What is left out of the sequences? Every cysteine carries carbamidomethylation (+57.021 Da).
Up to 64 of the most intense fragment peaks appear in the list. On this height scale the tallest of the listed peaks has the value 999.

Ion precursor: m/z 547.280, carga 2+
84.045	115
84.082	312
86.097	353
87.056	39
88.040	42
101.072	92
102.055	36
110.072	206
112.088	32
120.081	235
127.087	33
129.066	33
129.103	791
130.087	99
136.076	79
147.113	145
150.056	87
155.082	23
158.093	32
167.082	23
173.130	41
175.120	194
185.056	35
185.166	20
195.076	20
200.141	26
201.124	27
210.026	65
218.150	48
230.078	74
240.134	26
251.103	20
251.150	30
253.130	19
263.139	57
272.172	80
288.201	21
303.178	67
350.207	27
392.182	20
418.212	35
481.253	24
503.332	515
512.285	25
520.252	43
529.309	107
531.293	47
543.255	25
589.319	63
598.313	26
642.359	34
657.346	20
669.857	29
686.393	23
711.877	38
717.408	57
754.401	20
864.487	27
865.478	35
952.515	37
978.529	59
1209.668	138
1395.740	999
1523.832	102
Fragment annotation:
y1 +K: 147.113
y2 +A: 218.150
y5 +EEL: 589.319
y6 +K: 717.408
y7 +F: 864.487
y8 +N: 978.529
b2 +DN: 230.078
y1-H2O: 129.103
y1-NH3: 130.087
y2-H2O: 200.141
y2-NH3: 201.124
y6-H2O++: 350.207
y8-NH3++: 481.253
a1: 88.040
imm(E-H2O): 84.045
imm(K-NH3): 84.082
imm(L/I): 86.097
imm(N): 87.056
imm(E): 102.055
imm(F): 120.081
Best hit: DNFKEELAK
Confidence in the match: confident
Other contenders: none close
Formula: C48H76N12O17; Intensity explained: 42%; Backbone bonds with an ion: 6 of 8; Observed mass: 1092.545 Da; Residues whose order the peaks leave open: E5-L7

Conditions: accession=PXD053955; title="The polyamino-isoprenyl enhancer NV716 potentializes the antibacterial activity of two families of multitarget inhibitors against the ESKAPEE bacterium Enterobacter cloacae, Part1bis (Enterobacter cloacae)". organism=Enterobacter cloacae. Recorded for this sample: strain: ATCC 23355; material: cell lysate; extract: streptavidin enrichment of click-labelled proteins. Protein digestion was performed with trypsin. Recorded on Q Exactive Plus. Multiply charged fragments may be listed at their singly charged m/z, since the data were charge-deconvoluted.